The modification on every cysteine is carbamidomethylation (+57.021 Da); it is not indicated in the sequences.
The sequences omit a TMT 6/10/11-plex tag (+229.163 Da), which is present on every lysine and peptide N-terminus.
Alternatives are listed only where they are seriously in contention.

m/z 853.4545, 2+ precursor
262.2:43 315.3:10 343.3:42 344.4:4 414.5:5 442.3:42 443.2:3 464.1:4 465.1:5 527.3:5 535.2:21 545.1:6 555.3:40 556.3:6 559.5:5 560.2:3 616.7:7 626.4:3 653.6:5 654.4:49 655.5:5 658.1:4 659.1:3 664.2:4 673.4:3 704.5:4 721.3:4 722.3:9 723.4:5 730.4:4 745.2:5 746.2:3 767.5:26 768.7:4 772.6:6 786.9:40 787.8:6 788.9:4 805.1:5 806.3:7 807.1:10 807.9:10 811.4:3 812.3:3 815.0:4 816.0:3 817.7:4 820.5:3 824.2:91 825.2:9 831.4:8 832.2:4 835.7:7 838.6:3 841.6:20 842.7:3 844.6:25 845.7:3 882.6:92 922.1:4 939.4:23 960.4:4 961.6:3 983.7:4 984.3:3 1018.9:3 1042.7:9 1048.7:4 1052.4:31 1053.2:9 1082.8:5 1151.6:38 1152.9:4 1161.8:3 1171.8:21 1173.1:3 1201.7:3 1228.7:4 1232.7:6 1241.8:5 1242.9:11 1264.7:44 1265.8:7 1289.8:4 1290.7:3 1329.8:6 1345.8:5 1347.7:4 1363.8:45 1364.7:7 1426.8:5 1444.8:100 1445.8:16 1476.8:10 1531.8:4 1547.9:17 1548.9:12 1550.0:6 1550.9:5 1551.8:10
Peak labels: {"y2+": 262.2, "y5+": 535.2, "y6+": 664.2, "y7+": 824.2, "y8+": 939.4, "y9+": 1052.4, "y10+": 1151.6, "y11+": 1264.7, "y12+": 1363.8, "b1+": 343.3, "b2+": 442.3, "b3+": 555.3, "b4+": 654.4, "b5+": 767.5, "b6+": 882.6, "b7+": 1042.7, "b8+": 1171.8, "b9+": 1228.7, "b10+": 1329.8, "b11+": 1444.8, "b12+": 1531.8, "y7-H2O+": 806.3, "y12-H2O+": 1345.8, "b11-H2O+": 1426.8, "a1+": 315.3, "a2+": 414.5, "precursor-H2O++": 844.6, "b2+ 13C": 443.2, "b3+ 13C": 556.3, "b4+ 13C": 655.5, "y7+ 13C": 825.2, "y11+ 13C": 1265.8, "y12+ 13C": 1364.7, "b11+ 13C": 1445.8}
Possible identities:
1. LVLVLDCEGTDSR (confidence 99%)
Modified residues: only the fixed ones; Molecular formula: C69[13C]4H125N18[15N]O25S; Intensity explained: 70%; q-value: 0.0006; Source protein: Root hair defective 3 gtp-binding protein (PAPYR_8142, A0ABQ8UDQ5); Taxon: Paratrimastix pyriformis; Measured neutral mass: 1704.894 Da; Residues the ladder does not order: none

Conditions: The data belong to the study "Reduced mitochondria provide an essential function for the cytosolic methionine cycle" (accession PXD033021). Source organism: Paratrimastix pyriformis. Sample conditions: material: cells; tmt channels: differential centrifugation subcellular fractions (LOPIT). The peptides come from proteins digested with trypsin. Mass spectrometer: Orbitrap Fusion. Fragmentation method: CID. Expect fragment mass errors of up to 0.5 m/z.